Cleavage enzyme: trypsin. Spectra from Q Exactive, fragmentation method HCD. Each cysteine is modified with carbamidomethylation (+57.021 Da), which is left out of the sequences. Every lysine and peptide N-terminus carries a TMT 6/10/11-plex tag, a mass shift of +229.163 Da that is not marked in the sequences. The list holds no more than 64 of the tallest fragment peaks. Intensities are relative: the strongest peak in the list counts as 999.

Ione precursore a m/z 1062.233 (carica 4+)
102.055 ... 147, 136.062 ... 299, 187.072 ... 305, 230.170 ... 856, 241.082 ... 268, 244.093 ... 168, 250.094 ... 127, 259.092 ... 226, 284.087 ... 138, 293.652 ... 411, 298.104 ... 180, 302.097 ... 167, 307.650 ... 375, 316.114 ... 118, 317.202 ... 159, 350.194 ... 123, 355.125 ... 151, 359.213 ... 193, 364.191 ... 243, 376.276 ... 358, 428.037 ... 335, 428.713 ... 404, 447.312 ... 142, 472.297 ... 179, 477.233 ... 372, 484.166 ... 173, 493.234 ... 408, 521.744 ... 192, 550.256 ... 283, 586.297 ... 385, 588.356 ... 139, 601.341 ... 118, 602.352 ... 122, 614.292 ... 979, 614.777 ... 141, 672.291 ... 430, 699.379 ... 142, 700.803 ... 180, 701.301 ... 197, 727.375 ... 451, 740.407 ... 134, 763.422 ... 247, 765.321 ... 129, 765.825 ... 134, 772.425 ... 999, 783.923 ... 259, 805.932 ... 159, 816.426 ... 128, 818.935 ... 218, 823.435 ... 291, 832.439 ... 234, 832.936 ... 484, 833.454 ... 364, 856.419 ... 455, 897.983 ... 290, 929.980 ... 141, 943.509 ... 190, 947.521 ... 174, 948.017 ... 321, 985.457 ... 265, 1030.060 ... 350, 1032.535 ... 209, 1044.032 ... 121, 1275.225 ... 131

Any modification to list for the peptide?
Yes, this peptide carries deamidation on N10 and oxidation on M29.

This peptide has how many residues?
31 residues long.

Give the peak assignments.
immonium E	102.06
whole tag	230.17
int. EGG	244.09
int. GEN(deam)-H2O	284.09
int. EEG-H2O	298.10
int. GEN(deam)	302.10
b3++	307.65
int. EEG	316.11
b1	317.20
b4++	364.19
y1	376.28
b5++	428.71
b2	477.23
b6++	493.23
b7++	521.74
b8++	550.26
a3	586.30
y3-CH4SO	588.36
b3	614.29
b9++	614.78
b10++	672.29
a4	699.38
b11++	700.80
b11++ iso1	701.30
b4	727.38
int. FEEK	763.42
b12++	765.32
b12++ iso1	765.83
b5	856.42
y11-CH4SO++	897.98
y11++	929.98
b6	985.46
y13++	1044.03

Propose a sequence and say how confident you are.
SCHLEEGGEN(deam)GEEGGEEEEVEVSFEEKEM(ox)EK, probability 98%

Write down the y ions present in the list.
y1, y11 and y13.

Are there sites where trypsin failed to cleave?
Yes: after K27 (1 in all).